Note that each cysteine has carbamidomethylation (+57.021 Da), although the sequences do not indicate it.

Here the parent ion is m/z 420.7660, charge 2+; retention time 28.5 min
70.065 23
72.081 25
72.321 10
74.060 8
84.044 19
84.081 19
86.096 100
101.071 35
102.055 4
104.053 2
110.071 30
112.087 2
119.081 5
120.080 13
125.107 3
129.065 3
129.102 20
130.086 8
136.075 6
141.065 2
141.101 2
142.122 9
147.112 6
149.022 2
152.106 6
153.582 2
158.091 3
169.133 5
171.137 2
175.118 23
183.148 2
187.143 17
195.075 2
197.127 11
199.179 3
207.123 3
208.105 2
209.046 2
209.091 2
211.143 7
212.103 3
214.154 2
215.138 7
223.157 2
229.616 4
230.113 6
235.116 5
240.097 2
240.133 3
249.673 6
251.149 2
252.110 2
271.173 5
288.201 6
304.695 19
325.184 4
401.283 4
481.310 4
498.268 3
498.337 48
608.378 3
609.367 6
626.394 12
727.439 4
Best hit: LTQPLIR, tentative; LTQPLLR, tentative
The I/L forms fit the peaks equally well.
Precursor neutral mass: 839.517 Da
Marked peaks under the best match: 175.118 is y1, 288.201 is y2, 401.283 is y3, 498.337 is y4, 249.673 is y4(2+), 626.394 is y5, 727.439 is y6, 215.138 is b2, 158.091 is y1-NH3, 271.173 is y2-NH3, 481.310 is y4-NH3, 609.367 is y5-NH3, 197.127 is b2-H2O, 325.184 is b3-H2O, 187.143 is a2, 183.148 is internal PL-CO, 211.143 is internal PL, 212.103 is internal TQ-H2O, 230.113 is internal TQ, 70.065 is P immonium, 74.060 is T immonium, 84.044 is Q-NH3 immonium, 86.096 is L/I immonium, 101.071 is Q immonium, 112.087 is R-NH3 immonium

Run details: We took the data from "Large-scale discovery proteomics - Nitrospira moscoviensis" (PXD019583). Sample organism: Nitrospira moscoviensis. Experimental condition: run type: fraction series; strain: M-1; genome: NZ_CP011801.1; material: cells; medium: NOB mineral salts medium with nitrite; setting: membrane bioreactor, steady state; extract: soluble protein fraction, high pH reversed-phase fractionated; fraction: high pH fraction 4. Digestion: trypsin. Instrument used: Q Exactive.